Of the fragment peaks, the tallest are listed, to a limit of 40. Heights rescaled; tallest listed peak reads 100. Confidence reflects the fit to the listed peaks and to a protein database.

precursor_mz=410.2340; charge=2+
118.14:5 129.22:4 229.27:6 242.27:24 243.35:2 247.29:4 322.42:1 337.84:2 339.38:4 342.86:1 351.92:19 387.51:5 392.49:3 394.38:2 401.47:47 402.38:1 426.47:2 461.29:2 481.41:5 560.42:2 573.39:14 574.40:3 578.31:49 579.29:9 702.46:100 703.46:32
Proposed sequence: KLPSFEV (secure)
Theoretical neutral mass: 818.4538 Da; Share of listed intensity explained: 94%; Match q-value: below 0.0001; Precursor neutral mass: 818.453 Da; Residues whose order the peaks leave open: K1-L2
Annotation: 118.14 (y1); 229.27 (y2-H2O); 242.27 (b2); 247.29 (y2); 339.38 (b3); 351.92 (b6++); 394.38 (y3); 401.47 (parent-H2O++); 426.47 (b4); 481.41 (y4); 560.42 (y5-H2O); 573.39 (b5); 574.40 (b5 iso1); 578.31 (y5); 579.29 (y5 iso1); 702.46 (b6); 703.46 (b6 iso1)

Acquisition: Species listed for the study: Bathymodiolus thermophilus and Bathymodiolus azoricus. Sample conditions: material: gill tissue. The protease here was trypsin. Low-resolution MS/MS; allow 0.5 m/z on fragment masses.